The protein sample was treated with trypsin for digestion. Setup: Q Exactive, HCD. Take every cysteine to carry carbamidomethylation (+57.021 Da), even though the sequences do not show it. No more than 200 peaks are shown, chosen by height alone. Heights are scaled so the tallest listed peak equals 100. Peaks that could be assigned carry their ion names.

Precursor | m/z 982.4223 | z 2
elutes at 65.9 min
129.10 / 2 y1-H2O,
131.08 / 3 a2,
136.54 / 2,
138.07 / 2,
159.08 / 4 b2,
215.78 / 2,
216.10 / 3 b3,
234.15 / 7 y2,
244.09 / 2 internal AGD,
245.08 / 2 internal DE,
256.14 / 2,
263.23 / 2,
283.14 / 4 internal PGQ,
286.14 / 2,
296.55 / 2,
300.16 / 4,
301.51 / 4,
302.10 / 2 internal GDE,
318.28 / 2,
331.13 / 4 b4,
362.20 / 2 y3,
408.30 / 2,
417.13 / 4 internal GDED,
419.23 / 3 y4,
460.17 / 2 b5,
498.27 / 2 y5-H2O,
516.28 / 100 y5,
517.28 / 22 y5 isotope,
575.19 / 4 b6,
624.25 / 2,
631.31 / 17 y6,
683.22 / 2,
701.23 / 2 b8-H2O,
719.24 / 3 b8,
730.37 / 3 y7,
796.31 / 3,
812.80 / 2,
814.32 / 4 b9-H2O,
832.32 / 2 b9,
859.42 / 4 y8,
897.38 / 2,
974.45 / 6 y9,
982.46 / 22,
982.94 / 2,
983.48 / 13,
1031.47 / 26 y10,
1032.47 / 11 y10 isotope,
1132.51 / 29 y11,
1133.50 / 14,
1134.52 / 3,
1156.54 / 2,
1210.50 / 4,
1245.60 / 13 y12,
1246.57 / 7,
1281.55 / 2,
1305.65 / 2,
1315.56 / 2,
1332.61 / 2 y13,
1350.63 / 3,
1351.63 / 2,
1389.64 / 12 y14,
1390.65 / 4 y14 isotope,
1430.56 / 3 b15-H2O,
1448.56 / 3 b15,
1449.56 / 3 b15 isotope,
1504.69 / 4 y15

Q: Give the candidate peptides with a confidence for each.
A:
- SAGDEDGSLTGDEVDPGQSK 0.99

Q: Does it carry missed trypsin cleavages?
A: None were missed.

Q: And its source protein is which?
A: Stromal interaction molecule 1 (STIM1, A0A8V0XCW6, Gallus gallus), residues 749 to 768 (shared; other genes: 1).